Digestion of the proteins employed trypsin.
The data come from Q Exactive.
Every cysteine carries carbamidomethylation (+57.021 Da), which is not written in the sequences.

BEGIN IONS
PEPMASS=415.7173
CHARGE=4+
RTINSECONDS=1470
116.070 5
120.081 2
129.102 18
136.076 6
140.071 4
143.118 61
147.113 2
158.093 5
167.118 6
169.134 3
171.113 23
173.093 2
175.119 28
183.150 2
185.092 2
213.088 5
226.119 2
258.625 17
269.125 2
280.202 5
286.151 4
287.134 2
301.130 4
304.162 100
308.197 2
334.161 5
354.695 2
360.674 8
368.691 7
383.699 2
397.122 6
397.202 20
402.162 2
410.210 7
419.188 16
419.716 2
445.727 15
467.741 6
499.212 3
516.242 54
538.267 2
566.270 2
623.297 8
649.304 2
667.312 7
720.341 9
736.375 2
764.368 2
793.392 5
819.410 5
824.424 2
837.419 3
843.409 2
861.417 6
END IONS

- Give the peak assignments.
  {"143.118": "a2", "158.093": "y1-NH3", "171.113": "b2", "175.119": "y1", "185.092": "int. PD-CO", "213.088": "int. PD", "258.625": "y4^2", "286.151": "y2-H2O", "287.134": "y2-NH3", "304.162": "y2", "308.197": "int. PPL", "368.691": "b8^2", "402.162": "y3-NH3", "410.210": "b9-H2O^2", "419.188": "y3", "467.741": "b10^2", "499.212": "y4-NH3", "516.242": "y4", "736.375": "b8", "819.410": "b9-H2O", "837.419": "b9"}

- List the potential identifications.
  1) AVGGKGEHTPPLPDER (99%)

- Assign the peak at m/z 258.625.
  What appears at m/z 258.625 is y4^2, namely the last 4 residues (PDER), charge 2+.